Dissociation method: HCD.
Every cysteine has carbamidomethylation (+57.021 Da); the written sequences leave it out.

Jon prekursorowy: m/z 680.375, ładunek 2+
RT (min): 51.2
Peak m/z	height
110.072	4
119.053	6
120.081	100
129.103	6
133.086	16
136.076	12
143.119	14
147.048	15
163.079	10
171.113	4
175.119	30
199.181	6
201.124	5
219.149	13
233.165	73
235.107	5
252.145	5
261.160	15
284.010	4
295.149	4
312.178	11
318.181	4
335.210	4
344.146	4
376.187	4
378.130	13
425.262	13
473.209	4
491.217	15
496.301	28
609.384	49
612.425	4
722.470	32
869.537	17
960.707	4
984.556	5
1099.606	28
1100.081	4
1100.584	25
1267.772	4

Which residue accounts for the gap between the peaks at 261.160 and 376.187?
A difference of 115.027 is observed; it matches aspartate (D), residue mass 115.027.

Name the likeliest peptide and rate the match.
#1 FIDDFILALHR, probability 0.99

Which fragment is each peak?
ion	m/z
imm. H	110.072
imm. F	120.081
y1	175.119
a2	233.165
b2	261.160
y2-NH3	295.149
y2	312.178
internal IDD	344.146
b3	376.187
internal DDF	378.130
y3	425.262
b4-H2O	473.209
b4	491.217
y4	496.301
y5	609.384
y6	722.470
y7	869.537
y8	984.556

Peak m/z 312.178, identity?
m/z 312.178 = y2; the last 2 residues (HR), charge 1+.

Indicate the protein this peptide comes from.
Calcium/calmodulin-dependent protein kinase kinase 1 (CAMKK1, Q8N5S9), residues 353 to 363.

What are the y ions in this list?
y1, y2, y3, y4, y5, y6, y7 and y8.

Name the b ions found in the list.
b2, b3 and b4.